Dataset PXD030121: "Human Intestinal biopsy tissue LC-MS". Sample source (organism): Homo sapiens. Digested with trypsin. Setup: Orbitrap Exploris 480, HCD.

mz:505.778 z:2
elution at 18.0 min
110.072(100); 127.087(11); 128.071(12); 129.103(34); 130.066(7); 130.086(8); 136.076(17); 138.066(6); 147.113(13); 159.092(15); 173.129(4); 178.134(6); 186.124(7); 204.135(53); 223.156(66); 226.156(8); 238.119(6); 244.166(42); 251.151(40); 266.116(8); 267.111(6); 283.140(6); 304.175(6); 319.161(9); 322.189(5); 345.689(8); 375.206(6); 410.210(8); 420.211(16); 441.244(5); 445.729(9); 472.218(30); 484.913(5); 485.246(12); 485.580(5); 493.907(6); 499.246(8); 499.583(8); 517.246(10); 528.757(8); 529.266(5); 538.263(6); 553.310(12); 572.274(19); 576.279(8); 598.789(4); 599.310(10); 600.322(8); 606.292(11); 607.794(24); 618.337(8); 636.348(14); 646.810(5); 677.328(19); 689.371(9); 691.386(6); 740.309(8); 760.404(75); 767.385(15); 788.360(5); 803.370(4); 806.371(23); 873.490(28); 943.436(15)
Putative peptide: HIALSNMPK - very high
Molecular formula: C44H75N13O12S | Species: Homo sapiens | Stretches of unproven order: S5-N6
Fragment assignments: {"110.072": "imm(H)", "129.103": "y1-H2O", "130.086": "y1-NH3", "147.113": "y1", "223.156": "a2", "226.156": "y2-H2O", "244.166": "y2", "251.151": "b2", "304.175": "b3-H2O", "322.189": "b3", "375.206": "y3", "472.218": "y4-NH3", "576.279": "y5", "618.337": "b6-H2O", "636.348": "b6", "689.371": "y6", "760.404": "y7", "767.385": "b7", "873.490": "y8"}